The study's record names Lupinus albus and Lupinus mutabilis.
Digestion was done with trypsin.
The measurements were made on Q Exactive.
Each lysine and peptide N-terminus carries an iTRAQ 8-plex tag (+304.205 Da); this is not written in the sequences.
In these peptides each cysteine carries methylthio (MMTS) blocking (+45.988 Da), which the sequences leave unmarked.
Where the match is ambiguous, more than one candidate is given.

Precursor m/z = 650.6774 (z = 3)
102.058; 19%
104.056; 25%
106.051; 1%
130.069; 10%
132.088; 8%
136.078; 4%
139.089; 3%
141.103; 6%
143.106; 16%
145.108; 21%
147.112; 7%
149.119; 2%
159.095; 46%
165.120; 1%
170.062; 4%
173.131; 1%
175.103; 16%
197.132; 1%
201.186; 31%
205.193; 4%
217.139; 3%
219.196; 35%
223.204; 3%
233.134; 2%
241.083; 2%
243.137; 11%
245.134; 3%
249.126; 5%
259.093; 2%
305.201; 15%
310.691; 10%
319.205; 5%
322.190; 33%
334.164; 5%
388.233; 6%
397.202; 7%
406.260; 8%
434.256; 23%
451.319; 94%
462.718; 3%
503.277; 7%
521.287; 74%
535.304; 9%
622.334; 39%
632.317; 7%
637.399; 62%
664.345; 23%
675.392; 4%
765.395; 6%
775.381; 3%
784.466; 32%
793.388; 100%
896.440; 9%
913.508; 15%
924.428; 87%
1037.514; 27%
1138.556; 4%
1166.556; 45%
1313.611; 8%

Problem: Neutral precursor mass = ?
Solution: Result 1949.010 Da; calc: (m/z − 1.00728) × 3.

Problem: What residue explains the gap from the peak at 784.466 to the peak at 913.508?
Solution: With a residue mass of 129.043, glutamate (E) matches the gap of 129.042.

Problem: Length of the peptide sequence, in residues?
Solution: 10 residues long.

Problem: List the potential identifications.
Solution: ETEEMLEFWK, probability 99%

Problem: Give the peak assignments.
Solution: y1 +K (451.319), y2 +W (637.399), y2 2+ (319.205), y3 +F (784.466), y4 +E (913.508), b1 +E (434.256), b2 +T (535.304), b3 +E (664.345), b4 +E (793.388), b5 +M (924.428), b6 +L (1037.514), b7 +E (1166.556), y2-NH3 2+ (310.691), b4-H2O (775.381), a1 (406.260), a4 (765.395), a5 (896.440), a7 (1138.556), internal-ML-CO (217.139), internal-EE-H2O (241.083), internal-ML (245.134), internal-EE (259.093)

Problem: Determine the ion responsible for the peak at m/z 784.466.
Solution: The signal at m/z 784.466 is annotated y3: the last 3 residues (FWK), charge 1+.

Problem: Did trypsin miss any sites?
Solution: None.

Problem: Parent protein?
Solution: Putative cinnamyl alcohol dehydrogenase (Lalb_Chr21g0308331, A0A6A5LHJ1, Lupinus albus), residues 305 to 314 (not unique: other genes encoding it, 1).